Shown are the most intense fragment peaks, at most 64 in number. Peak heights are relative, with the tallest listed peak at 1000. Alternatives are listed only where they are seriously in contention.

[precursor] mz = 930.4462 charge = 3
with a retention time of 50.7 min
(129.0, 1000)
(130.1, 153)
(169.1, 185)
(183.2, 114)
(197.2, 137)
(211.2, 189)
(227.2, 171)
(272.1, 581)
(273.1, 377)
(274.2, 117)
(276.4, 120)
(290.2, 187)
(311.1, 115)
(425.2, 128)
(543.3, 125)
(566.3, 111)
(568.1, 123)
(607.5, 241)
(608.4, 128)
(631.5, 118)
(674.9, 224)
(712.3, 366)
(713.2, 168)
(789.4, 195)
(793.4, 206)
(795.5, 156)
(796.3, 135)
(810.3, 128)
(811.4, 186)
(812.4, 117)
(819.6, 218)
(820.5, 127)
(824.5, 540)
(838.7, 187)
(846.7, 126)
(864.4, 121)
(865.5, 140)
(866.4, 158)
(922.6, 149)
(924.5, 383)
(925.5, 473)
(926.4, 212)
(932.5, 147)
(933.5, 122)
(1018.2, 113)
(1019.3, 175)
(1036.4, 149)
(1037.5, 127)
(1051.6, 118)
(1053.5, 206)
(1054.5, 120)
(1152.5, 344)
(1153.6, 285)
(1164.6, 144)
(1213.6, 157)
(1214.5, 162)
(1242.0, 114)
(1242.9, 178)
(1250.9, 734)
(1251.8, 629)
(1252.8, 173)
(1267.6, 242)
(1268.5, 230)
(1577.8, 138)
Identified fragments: 129.0 (y_1-H2O), 272.1 (b_2-NH3), 712.3 (y_5), 713.2 (y_5 isotope), 789.4 (y_13++), 793.4 (y_6-H2O), 811.4 (y_6), 812.4 (y_6 isotope), 922.6 (y_15++), 924.5 (precursor-H2O+++), 926.4 (y_7), 932.5 (b_16++), 1054.5 (y_8), 1153.6 (y_9), 1250.9 (y_21++), 1577.8 (y_13)
Rank 1: C[Carbamidomethyl]KPVNTFVHEPLVDVQN[Deamidated]VC[Carbamidomethyl]FQ[Deamidated]EK
Chance of being right: 35%
Also possible: C[Carbamidomethyl]KPVN[Deamidated]TFVHEPLVDVQNVC[Carbamidomethyl]FQ[Deamidated]EK (prob. 10%); C[Carbamidomethyl]KPVNTFVHEPLVDVQ[Deamidated]NVC[Carbamidomethyl]FQ[Deamidated]EK (prob. 10%); anything else (prob. 45%)
Measured neutral mass: 2788.317 Da

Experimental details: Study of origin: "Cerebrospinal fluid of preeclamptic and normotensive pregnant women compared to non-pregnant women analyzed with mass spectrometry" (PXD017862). Organism of origin: Homo sapiens. Conditions of this sample: material: cerebrospinal fluid; clinical group: non-pregnant. enzyme=trypsin. Measured on Orbitrap Fusion Lumos (HCD). Fragment m/z values are accurate only to about 0.5.